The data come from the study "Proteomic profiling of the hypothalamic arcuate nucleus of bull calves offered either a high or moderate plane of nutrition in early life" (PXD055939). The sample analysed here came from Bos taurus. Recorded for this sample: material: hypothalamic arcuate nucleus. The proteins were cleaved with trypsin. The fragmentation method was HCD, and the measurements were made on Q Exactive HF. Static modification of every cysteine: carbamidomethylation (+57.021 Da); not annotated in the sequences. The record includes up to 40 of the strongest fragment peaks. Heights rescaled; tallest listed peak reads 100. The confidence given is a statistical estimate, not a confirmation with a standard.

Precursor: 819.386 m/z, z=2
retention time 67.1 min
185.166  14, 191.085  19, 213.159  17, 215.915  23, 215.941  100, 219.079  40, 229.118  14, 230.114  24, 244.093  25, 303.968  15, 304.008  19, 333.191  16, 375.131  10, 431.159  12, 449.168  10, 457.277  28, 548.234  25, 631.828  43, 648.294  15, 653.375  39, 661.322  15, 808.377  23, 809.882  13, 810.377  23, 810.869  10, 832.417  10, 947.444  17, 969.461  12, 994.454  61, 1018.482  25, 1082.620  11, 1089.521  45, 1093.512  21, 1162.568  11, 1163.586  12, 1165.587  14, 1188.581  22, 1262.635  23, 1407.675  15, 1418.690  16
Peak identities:
548.234 → y5
661.322 → y6
808.377 → y7
994.454 → y9
1093.512 → y10
229.118 → b2
810.377 → p-H2O++
810.869 → p-NH3++
Sequences that fit:
1. LDSTQVGEFLGDNDK (0.90)
Modifications: none | Molecular formula: C69H108N18O28 | Theoretical neutral mass: 1636.7580 Da | Share of listed intensity explained: 21% | Bonds covered: 6 of 14 | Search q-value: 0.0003
Likely co-fragmented peptide: M[+15.9949]ATEVAADALGEEWK (2+, m/z 818.88): b2 219.079, y2 333.191, b4 449.168, y7 832.417, y8 947.444, y9 1018.482, y10 1089.521, y13 1418.690